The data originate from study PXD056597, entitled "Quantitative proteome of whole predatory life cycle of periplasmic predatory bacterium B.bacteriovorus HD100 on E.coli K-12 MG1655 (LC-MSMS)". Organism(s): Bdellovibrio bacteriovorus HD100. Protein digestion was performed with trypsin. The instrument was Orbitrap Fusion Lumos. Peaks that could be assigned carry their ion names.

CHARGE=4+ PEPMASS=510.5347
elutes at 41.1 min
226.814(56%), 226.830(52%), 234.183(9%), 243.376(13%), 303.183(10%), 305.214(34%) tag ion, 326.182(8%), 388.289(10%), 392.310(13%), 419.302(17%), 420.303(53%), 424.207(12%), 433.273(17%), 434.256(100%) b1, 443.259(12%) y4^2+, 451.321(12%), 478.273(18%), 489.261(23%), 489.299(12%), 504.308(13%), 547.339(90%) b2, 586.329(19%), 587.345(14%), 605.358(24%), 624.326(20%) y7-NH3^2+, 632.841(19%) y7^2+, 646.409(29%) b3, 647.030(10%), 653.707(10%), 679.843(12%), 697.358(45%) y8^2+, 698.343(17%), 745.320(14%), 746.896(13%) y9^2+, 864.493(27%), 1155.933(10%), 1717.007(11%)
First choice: [TMTpro]-ELVEQNHDK[TMTpro]YR, probability 0.99
Mods: a TMTpro tag on the N-terminus and a TMTpro tag on K9
Molecular formula: C77[13C]14H145N21[15N]4O27
Calculated monoisotopic mass: 2038.1093 Da
Bonds covered: 5 of 10
Protein: Putative ATP-dependent helicase (yejH, Q6MH75)
Species: Bdellovibrio bacteriovorus